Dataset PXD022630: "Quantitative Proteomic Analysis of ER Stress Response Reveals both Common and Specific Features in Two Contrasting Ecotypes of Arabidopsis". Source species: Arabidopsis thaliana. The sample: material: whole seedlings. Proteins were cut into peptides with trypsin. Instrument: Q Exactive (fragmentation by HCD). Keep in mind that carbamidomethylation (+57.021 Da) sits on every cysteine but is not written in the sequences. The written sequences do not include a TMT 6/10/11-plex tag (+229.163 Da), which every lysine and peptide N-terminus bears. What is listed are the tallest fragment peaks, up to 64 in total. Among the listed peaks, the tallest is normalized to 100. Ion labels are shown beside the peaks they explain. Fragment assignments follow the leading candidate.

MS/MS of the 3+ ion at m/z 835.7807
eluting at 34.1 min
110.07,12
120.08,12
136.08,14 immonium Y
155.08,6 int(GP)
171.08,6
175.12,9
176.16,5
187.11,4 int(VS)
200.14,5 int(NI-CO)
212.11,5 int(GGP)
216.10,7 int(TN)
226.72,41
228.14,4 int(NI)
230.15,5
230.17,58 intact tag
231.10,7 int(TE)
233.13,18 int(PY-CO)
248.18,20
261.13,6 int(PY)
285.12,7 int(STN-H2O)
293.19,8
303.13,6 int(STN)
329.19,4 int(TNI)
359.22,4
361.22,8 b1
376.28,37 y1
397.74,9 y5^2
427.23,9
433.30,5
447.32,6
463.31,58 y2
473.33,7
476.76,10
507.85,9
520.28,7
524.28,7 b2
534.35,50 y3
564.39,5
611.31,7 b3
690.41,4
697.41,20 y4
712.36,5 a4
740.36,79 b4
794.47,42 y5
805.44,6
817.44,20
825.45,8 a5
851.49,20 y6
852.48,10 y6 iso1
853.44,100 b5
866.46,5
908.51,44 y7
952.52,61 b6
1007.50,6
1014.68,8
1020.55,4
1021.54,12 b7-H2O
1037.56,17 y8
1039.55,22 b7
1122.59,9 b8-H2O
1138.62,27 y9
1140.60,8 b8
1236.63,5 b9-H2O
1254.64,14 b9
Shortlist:
#1 MYSELVSTNITEGGPYASK - very high
Modifications: only the fixed ones; Bond coverage: 18 of 18; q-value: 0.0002; Source protein: Protein EXPORTIN 1A (XPO1, Q9SMV6); Protein positions: 726-744; Observed mass: 2504.320 Da